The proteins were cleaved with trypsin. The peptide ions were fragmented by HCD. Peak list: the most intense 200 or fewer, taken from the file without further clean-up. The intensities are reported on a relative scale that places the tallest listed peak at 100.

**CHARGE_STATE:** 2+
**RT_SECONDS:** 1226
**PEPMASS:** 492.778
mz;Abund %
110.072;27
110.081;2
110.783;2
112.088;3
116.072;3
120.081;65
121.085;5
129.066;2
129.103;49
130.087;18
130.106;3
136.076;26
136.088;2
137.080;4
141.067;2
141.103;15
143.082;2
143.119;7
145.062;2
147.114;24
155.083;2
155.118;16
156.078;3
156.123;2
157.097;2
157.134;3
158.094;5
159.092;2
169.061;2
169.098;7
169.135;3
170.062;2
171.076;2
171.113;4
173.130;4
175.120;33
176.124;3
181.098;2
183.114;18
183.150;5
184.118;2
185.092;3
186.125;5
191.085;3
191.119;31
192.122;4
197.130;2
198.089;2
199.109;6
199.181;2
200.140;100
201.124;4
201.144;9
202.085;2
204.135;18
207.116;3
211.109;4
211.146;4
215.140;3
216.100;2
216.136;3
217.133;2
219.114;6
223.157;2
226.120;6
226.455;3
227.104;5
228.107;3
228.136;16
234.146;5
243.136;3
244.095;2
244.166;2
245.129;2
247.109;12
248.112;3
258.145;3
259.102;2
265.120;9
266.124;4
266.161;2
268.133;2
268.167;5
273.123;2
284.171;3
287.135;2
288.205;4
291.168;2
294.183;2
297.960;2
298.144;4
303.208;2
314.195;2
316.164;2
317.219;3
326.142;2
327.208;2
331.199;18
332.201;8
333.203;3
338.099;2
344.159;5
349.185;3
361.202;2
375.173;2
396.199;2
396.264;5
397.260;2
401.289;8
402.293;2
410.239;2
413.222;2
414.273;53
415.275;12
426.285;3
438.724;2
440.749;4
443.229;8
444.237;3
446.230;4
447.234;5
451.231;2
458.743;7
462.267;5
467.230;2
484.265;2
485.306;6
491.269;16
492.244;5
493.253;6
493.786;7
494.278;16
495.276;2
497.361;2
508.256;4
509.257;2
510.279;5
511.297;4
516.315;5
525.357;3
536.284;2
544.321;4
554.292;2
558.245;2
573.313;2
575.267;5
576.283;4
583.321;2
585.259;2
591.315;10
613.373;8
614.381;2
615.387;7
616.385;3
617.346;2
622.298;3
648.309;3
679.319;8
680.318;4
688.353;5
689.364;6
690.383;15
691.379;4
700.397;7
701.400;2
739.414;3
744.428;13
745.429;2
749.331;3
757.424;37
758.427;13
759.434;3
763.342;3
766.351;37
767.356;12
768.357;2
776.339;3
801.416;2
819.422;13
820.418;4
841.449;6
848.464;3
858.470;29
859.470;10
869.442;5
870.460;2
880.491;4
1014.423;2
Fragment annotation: 200.140 [a(2)], 414.273 [y(4)], 129.103 [y(1)-H2O], 757.424 [y(9)], 147.114 [y(1)], 204.135 [y(2)], 130.087 [y(1)-NH3], 228.136 [b(2)], 758.427 [y(9) 13C], 415.275 [y(4) 13C], 201.144 [a(2) 13C], 613.373 [y(7)], 700.397 [y(8)], 485.306 [y(5)], 186.125 [y(2)-H2O], 396.264 [y(4)-H2O], 268.167 [int(PLG)], 211.109 [b(2)-NH3], 258.145 [int(IGS)], 317.219 [y(3)], 739.414 [y(9)-H2O], 130.106 [y(1)-H2O 13C], 759.434 [y(9) 13C2], 198.089 [int(SGA-H2O)], 268.133 [b(3)-NH3], 484.265 [prec-NH3++], 202.085 [int(GSG)], 216.100 [int(SGA)], 614.381 [y(7) 13C], 287.135 [int(SGAA)], 701.400 [y(8) 13C]
Leading candidate: NIGSGAAPLGK
Match confidence: 99%
Other candidates: -
Modified residues: none; Explained intensity: 32%; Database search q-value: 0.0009; Stretches of unproven order: N1-I2, G5-A6